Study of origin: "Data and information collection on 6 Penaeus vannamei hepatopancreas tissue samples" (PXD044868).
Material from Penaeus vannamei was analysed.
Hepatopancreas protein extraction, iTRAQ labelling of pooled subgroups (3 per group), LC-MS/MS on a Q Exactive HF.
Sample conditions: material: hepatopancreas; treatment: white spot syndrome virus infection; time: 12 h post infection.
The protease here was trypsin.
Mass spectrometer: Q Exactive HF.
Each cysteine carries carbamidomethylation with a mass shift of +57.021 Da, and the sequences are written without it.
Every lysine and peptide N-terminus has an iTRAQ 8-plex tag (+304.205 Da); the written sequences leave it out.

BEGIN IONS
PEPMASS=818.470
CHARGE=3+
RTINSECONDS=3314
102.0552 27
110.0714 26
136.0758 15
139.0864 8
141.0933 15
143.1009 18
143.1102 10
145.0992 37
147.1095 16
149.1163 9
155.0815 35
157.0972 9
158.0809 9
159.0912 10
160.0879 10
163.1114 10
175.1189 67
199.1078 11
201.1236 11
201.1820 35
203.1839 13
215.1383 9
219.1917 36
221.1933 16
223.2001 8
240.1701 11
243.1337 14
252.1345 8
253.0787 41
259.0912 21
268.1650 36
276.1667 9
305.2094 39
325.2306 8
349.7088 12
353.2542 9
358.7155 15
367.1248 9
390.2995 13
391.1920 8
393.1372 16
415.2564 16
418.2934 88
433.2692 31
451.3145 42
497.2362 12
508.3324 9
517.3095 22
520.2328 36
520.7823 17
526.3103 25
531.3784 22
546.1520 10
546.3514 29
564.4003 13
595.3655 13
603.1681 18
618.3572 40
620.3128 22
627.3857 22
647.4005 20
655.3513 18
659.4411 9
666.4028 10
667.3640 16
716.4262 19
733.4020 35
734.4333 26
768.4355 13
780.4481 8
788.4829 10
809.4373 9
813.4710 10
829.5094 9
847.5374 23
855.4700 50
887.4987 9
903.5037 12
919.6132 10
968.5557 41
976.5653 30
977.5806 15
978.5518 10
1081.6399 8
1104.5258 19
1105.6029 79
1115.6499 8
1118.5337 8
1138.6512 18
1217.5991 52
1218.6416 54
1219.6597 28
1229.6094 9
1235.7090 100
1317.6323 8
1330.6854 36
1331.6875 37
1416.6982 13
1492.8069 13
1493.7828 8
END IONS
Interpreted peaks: y1 +R 175.1189, y2 +T 276.1667, y4 +HI 526.3103, y5 +E 655.3513, y6 +L 768.4355, y7 +S 855.4700, y8 +L 968.5557, y9 +L 1081.6399, y10 +G 1138.6512, y11 +P 1235.7090, y11^2 618.3572, b1 +Q 433.2692, b2 +I 546.3514, b3 +T 647.4005, b4 +S 734.4333, b6 +LE 976.5653, b7 +E 1105.6029, b4-H2O 716.4262, b5-H2O 829.5094, internal LPG 268.1650, internal ITSL 415.2564, imm E 102.0552, imm H 110.0714
Hits:
- QITSLEELPGLLSLEHITR (high, 99%)
Molecular formula: C102[13C]7H185N28[15N]O34
Theoretical neutral mass: 2452.3844 Da
Intensity explained: 34%
Bond coverage: 16 of 18
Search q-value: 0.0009
Order not fixed by the main ion series: L5-E6, H16-I17